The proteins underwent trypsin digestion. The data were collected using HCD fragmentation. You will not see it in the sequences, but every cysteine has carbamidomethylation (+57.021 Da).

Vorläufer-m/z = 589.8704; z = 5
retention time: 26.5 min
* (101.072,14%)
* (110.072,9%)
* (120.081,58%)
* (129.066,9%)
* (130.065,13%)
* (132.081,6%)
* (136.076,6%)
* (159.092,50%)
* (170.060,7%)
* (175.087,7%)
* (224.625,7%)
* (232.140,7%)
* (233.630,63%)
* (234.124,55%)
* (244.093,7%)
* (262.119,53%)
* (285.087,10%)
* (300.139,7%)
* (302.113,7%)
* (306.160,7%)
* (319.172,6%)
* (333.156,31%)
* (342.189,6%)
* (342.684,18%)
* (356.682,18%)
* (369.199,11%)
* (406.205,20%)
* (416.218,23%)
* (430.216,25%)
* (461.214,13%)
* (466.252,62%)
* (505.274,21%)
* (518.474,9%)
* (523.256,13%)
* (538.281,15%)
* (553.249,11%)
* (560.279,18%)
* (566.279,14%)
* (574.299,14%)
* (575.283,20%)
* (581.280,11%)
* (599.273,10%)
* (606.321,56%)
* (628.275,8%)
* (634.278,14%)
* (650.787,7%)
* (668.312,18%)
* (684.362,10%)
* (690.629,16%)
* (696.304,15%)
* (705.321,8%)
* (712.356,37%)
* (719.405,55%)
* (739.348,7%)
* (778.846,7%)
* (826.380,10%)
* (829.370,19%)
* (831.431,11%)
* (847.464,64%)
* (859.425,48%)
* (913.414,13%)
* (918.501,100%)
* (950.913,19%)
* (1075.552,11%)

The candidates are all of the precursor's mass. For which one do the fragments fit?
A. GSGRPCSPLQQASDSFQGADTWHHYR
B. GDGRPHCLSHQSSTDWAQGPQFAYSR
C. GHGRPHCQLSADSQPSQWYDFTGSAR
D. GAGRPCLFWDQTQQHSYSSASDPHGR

The answer is D.

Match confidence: 99%
Peak assignments:
101.07 a2
110.07 H immonium
120.08 F immonium
129.07 b2
136.08 Y immonium
159.09 W immonium
232.14 y2
233.63 y4 2+
244.09 int(DQ)
300.14 b6 2+
302.11 int(WD)
342.19 b4
356.68 b7 2+
369.20 y3
430.22 b8 2+
466.25 y4
523.26 b9 2+
553.25 y15 3+
581.28 y5
599.27 b6
634.28 y17 3+
650.79 y12 2+
668.31 y6
684.36 a7
696.30 y18 3+
712.36 b7
739.35 y7
778.85 y14 2+
826.38 y8
829.37 y15 2+
831.43 a8
859.43 b8
913.41 y9
950.91 y17 2+